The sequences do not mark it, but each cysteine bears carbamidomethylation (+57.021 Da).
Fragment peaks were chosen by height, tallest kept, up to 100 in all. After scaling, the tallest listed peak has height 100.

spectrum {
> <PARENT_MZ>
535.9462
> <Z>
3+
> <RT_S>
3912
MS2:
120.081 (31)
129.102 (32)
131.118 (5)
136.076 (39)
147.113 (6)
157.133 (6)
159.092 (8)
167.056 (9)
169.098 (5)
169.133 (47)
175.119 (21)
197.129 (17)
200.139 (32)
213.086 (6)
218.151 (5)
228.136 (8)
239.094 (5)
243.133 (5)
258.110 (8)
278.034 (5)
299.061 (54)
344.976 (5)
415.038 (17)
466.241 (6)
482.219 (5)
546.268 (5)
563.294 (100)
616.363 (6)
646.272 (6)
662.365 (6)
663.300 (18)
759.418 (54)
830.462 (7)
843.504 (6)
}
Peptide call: QEIEYLAPVPYQR (prob. 99%)
Mods: none; Molecular formula: C74H112N18O22; Calculated mass: 1604.8199 Da; Precursor mass error: -1.9 ppm; Measured neutral mass: 1604.817 Da; Residues whose order the peaks leave open: Q1-E2, I3-Y5, Y11-Q12
Fragment annotation: imm(Y) 136.076 | internal-AP 169.098 | internal-PV-CO 169.133 | y1 175.119 | internal-PV 197.129 | internal-EI 243.133 | b2 258.110 | y3 466.241 | b4-H2O 482.219 | y4-NH3 546.268 | y4 563.294 | b5-NH3 646.272 | y5 662.365 | b5 663.300 | y6 759.418 | y7 830.462

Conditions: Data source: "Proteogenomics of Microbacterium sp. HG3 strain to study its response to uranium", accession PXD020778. Material from Microbacterium sp. was analysed. Sample details: strain: HG3. The protein sample was treated with trypsin for digestion. These spectra were measured on Q Exactive HF.